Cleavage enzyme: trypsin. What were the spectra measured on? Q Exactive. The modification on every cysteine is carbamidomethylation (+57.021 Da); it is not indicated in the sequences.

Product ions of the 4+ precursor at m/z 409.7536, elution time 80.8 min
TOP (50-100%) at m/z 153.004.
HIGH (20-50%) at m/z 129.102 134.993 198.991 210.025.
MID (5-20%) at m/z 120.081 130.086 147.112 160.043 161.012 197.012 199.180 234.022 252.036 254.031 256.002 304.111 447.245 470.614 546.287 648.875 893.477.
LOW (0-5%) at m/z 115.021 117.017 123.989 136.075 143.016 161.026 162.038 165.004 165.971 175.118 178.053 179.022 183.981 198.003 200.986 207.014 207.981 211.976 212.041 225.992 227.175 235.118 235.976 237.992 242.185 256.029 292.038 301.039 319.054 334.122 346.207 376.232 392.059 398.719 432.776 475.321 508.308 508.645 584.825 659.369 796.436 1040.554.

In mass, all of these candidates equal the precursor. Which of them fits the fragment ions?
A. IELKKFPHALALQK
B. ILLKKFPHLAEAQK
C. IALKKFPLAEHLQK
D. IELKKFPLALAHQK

B = ILLKKFPHLAEAQK. Compare the matched b and y ions: 2 for A, 14 for B, 2 for C and 2 for D.

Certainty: secure
Peaks accounted for: immonium F 120.08 | y1-H2O 129.10 | y1-NH3 130.09 | y1 147.11 | a2 199.18 | b2 227.18 | y3 346.21 | y7++ 398.72 | y8++ 447.25 | y12+++ 470.61 | y13+++ 508.31 | y13+++ 13C 508.65 | y5 546.29 | y10++ 584.83 | y11++ 648.88 | y6 659.37 | y7 796.44 | y8 893.48 | y9 1040.55